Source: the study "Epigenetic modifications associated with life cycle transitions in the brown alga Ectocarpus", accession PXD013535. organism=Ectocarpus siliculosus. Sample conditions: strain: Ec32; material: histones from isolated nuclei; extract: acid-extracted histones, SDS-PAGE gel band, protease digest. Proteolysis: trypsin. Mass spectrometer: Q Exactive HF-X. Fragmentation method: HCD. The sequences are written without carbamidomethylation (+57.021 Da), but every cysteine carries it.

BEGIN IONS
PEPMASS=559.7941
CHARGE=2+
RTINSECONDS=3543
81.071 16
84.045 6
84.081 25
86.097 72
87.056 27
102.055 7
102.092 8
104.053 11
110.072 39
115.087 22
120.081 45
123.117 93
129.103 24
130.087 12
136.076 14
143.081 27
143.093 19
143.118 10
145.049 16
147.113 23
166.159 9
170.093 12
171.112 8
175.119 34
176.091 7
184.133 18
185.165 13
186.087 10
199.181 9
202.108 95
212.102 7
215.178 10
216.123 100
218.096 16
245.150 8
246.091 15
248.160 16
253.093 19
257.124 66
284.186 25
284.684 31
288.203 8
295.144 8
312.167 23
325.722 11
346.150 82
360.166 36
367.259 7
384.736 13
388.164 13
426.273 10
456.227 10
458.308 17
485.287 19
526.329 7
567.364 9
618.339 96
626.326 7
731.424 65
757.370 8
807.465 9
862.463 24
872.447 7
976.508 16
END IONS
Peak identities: 86.097 (immonium L/I), 87.056 (immonium N), 104.053 (immonium M), 115.087 (a2), 143.081 (b2), 175.119 (y1), 257.124 (b3), 288.203 (y2), 388.164 (b4), 458.308 (y4), 618.339 (y5), 731.424 (y6), 862.463 (y7), 976.508 (y8)
Putative peptide: AANMICAVLR (0.99)
Mods: only the fixed ones; Molecular formula: C46H83N15O13S2; Theoretical neutral mass: 1117.5736 Da; Precursor mass error: +0.0 ppm; Bonds covered: 7 of 9